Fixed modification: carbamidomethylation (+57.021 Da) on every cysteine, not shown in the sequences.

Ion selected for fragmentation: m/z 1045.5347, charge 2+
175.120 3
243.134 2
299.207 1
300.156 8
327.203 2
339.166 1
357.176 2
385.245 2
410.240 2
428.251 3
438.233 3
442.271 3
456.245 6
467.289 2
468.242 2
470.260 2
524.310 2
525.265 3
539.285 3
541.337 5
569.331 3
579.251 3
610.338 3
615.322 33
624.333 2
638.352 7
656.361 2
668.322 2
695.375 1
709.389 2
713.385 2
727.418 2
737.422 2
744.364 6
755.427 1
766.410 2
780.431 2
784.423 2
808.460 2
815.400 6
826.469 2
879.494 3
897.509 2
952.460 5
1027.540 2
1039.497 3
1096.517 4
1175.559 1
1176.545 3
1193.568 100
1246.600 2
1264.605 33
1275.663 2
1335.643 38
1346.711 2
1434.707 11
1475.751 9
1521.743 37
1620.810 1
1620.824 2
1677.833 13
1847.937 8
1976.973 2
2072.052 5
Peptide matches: {"IEGLGVSVAAPGSHAEPGGTQR": "99%"}
Precursor error: -0.2 ppm
Cleavages seen: 17 of 21
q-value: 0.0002
Protein match: Styrene monooxygenase StyA (styA1, A0ABY3YZ84)
Species: Streptomyces rimosus
Observed mass: 2089.055 Da
Stretches of unproven order: P17-Q21
Explained peaks: 1193.568 [y12], 1335.643 [y14], 1521.743 [y16], 1264.605 [y13], 615.322 [y6], 1677.833 [y18], 1434.707 [y15], 1475.751 [b16], 1847.937 [y20], 300.156 [b3], 638.352 [b7-18], 815.400 [y8], 744.364 [y7], 952.460 [y9], 541.337 [a6], 1096.517 [y11], 569.331 [b6], 175.120 [y1], 1176.545 [y12-17], 879.494 [b10-18], 579.251 [PGSHAE internal], 1039.497 [y10], 826.469 [b9], 656.361 [b7], 470.260 [b5], 808.460 [b9-18], 243.134 [b2], 668.322 [y14^2], 357.176 [EGLG internal], 897.509 [b10], 1246.600 [y13-18], 1275.663 [b14], 737.422 [b8-18], 1976.973 [y21], 1346.711 [b15], 327.203 [GLGV internal], 755.427 [b8], 1175.559 [y12-18], 1620.810 [y17]

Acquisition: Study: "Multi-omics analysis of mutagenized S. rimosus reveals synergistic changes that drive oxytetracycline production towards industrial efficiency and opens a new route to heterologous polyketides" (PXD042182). Source species: Streptomyces rimosus subsp. rimosus. Experimental condition: material: cells. The proteins were cleaved with trypsin. Spectra from Q Exactive HF. Fragment m/z values are singly charged equivalents where a charge could be assigned, and as recorded otherwise.